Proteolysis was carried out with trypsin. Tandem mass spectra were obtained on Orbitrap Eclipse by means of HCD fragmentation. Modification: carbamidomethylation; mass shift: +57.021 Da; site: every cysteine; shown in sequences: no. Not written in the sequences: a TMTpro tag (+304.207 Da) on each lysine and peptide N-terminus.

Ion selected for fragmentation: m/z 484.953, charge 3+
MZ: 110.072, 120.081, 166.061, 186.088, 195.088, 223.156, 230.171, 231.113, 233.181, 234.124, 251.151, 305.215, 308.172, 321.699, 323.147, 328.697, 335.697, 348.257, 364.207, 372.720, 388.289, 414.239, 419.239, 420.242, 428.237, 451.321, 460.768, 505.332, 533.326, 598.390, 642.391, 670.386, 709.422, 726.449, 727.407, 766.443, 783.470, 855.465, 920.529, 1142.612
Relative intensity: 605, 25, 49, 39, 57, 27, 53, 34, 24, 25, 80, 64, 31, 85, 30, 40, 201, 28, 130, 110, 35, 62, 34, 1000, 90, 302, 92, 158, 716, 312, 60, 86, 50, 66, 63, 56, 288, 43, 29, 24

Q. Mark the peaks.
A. 110.072 imm. H | 120.081 imm. F | 186.088 GQ internal | 195.088 HG internal | 223.156 IH-CO internal | 251.151 IH internal | 305.215 intact tag | 308.172 IHG internal | 323.147 HGQ internal | 335.697 b3++ | 364.207 b4++ | 420.242 b1+ | 428.237 b5++ | 451.321 y1+ | 460.768 y5++ | 505.332 a2+ | 533.326 b2+ | 598.390 y2+ | 642.391 a3+ | 670.386 b3+ | 709.422 y3-NH3+ | 726.449 y3+ | 727.407 b4+ | 766.443 y4-NH3+ | 783.470 y4+ | 855.465 b5+ | 920.529 y5+

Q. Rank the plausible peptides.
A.
1) DIHGQFK: 0.99

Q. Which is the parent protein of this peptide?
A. Protein transport protein Sec23A (Sec23a, Q01405), residues 393 to 399.